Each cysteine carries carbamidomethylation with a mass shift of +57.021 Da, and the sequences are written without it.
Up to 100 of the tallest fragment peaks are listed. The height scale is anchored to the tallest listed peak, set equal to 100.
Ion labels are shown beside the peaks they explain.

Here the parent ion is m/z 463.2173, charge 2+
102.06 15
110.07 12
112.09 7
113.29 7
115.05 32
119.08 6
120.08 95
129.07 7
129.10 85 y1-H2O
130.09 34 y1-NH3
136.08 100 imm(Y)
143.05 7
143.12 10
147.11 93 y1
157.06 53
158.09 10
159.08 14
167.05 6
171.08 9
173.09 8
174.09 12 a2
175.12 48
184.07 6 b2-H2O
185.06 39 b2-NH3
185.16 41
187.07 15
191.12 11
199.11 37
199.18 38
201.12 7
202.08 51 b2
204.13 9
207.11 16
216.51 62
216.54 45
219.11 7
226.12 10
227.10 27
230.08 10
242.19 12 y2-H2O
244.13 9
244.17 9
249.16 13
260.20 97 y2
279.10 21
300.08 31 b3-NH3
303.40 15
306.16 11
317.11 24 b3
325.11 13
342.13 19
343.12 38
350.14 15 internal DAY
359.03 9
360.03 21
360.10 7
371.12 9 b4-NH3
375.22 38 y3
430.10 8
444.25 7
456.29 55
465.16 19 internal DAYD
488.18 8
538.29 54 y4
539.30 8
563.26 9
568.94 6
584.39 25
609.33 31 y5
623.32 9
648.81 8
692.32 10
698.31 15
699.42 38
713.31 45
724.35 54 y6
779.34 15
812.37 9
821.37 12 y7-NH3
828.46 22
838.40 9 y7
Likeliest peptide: SNDAYDLK (prob. 99%)
Modifications: none
Elemental formula: C39H60N10O16
Calculated monoisotopic mass: 924.4189 Da
Error: +1.3 ppm
Cleavages seen: 7 of 7
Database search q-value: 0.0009
Observed mass: 924.420 Da
Stretches of unproven order: none

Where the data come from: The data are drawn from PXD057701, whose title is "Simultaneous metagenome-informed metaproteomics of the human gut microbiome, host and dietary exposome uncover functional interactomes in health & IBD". Species in the dataset: Homo sapiens and Mus musculus. The digest was prepared with trypsin. Which fragmentation method? HCD.